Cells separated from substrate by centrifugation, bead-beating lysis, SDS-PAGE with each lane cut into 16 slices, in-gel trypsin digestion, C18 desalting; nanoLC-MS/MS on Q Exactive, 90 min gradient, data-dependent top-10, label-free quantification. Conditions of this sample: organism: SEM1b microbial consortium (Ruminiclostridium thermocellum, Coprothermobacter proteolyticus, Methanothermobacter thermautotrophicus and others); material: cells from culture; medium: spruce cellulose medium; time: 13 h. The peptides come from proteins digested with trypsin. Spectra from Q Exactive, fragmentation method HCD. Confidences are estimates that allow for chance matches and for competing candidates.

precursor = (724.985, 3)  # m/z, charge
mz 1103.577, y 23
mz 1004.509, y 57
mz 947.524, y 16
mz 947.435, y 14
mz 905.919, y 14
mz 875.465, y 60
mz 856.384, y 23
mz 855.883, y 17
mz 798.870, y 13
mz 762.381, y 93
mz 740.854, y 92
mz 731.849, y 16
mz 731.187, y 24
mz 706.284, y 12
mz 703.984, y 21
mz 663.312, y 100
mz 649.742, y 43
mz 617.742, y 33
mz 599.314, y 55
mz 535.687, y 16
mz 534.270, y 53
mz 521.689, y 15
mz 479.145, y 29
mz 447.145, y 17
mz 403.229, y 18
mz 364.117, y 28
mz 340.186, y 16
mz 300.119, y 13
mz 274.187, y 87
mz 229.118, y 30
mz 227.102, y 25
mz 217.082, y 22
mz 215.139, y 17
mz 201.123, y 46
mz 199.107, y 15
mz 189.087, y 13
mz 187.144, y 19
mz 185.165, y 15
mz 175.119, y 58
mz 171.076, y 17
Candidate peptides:
#1 TDM(+15.99)VDDPELVELVEMEVR plus a calcium ion in place of two protons (+37.947 Da), site not determined (prob. 90%)
Taxon: Coprothermobacter proteolyticus
Assigned peaks: 175.119 = y1 | 189.087 = a2 | 199.107 = internal PE-CO | 201.123 = internal VE-CO | 217.082 = b2 | 227.102 = internal PE | 229.118 = internal VE | 274.187 = y2 | 300.119 = b3-CH4SO | 340.186 = internal PEL | 364.117 = b3 | 403.229 = y3 | 534.270 = y4 | 663.312 = y5 | 731.187 = b6 | 762.381 = y6 | 855.883 = y14 2+ | 856.384 = y14 2+ M+1 | 875.465 = y7 | 1004.509 = y8 | 1103.577 = y9